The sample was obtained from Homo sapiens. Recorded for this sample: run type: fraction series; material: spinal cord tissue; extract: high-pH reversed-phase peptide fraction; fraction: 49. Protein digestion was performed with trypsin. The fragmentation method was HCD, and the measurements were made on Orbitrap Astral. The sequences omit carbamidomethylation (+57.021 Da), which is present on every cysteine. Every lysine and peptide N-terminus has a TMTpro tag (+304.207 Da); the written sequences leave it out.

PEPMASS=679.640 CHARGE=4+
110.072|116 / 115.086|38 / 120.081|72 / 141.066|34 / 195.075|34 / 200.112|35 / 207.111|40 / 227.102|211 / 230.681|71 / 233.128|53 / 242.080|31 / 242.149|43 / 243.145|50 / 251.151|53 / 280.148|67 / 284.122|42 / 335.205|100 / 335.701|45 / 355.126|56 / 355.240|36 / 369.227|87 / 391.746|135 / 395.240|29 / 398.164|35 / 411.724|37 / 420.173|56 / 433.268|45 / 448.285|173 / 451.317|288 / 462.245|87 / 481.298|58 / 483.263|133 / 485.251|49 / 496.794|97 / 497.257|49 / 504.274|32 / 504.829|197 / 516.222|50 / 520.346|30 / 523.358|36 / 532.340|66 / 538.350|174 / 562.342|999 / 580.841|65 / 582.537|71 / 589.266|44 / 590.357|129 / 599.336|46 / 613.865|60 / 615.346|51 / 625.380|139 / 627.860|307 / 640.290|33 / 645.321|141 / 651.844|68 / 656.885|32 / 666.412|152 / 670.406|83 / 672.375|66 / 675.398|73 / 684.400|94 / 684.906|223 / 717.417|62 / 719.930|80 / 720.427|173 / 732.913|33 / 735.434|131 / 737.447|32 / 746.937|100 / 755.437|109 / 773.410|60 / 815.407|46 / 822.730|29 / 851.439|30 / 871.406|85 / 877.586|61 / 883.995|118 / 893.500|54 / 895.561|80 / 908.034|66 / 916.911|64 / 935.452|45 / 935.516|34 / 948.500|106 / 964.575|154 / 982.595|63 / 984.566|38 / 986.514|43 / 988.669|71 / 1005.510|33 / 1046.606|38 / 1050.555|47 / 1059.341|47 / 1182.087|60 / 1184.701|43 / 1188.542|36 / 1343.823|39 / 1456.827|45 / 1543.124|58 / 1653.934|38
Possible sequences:
1. QVHLLLDMLAAIAGPENSSK (0.99)
Modified residues: only the fixed ones | Chemical formula: C108[13C]14H205N27[15N]4O35S | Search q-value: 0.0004 | Protein: Autophagy-related protein 2 homolog B (ATG2B, Q96BY7) | Precursor neutral mass: 2714.531 Da | Residues the ladder does not order: I12-G14, P15-N17
Peaks accounted for: imm. H = 110.072; internal PE = 227.102; internal IAG = 242.149; internal HL = 251.151; internal GPE = 284.122; b3^2 = 335.205; b4^2 = 391.746; internal GPEN = 398.164; b1 = 433.268; b5^2 = 448.285; y1 = 451.317; y6^2 = 483.263; b6^2 = 504.829; y2-18 = 520.346; b2 = 532.340; y2 = 538.350; b7^2 = 562.342; y3 = 625.380; b8^2 = 627.860; b9-18^2 = 675.398; b9^2 = 684.400; b10^2 = 719.930; b11-17^2 = 746.937; b11^2 = 755.437; y5-17 = 851.439; b5 = 895.561; y6-17 = 948.500; y7-17 = 1005.510